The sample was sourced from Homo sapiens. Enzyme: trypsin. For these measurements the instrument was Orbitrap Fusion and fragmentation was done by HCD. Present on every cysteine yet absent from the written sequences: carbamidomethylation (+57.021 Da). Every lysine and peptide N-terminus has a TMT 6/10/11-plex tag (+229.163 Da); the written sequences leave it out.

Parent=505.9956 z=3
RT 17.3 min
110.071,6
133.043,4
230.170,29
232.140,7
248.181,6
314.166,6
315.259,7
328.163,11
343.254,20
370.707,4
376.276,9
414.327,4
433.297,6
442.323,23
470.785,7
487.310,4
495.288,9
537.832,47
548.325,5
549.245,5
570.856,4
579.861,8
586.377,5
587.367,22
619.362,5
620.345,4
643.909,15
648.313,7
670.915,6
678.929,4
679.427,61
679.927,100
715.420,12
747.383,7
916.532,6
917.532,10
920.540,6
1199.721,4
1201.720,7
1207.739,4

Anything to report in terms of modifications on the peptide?
No, none.

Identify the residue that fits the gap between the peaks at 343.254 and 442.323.
Gap: 99.069 | Match: valine (V) | Residue mass: 99.068

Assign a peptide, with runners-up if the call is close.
{"LVPKDEK": 0.95}

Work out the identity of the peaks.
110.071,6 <unassigned>
133.043,4 <unassigned>
230.170,29 <tag ion>
232.140,7 <unassigned>
248.181,6 <unassigned>
314.166,6 <unassigned>
315.259,7 <a1>
328.163,11 <unassigned>
343.254,20 <b1>
370.707,4 <unassigned>
376.276,9 <y1>
414.327,4 <a2>
433.297,6 <unassigned>
442.323,23 <b2>
470.785,7 <unassigned>
487.310,4 <y2-H2O>
495.288,9 <unassigned>
537.832,47 <y5(2+)>
548.325,5 <unassigned>
549.245,5 <unassigned>
570.856,4 <b6(2+)>
579.861,8 <unassigned>
586.377,5 <unassigned>
587.367,22 <y6(2+)>
619.362,5 <unassigned>
620.345,4 <y3>
643.909,15 <unassigned>
648.313,7 <unassigned>
670.915,6 <unassigned>
678.929,4 <unassigned>
679.427,61 <unassigned>
679.927,100 <unassigned>
715.420,12 <unassigned>
747.383,7 <unassigned>
916.532,6 <unassigned>
917.532,10 <unassigned>
920.540,6 <unassigned>
1199.721,4 <unassigned>
1201.720,7 <unassigned>
1207.739,4 <unassigned>

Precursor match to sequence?
Calculated m/z 505.9953 implies an error of +0.6 ppm.

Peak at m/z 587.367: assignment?
m/z 587.367 is due to y6(2+), that is, the last 6 residues (VPKDEK), charge 2+.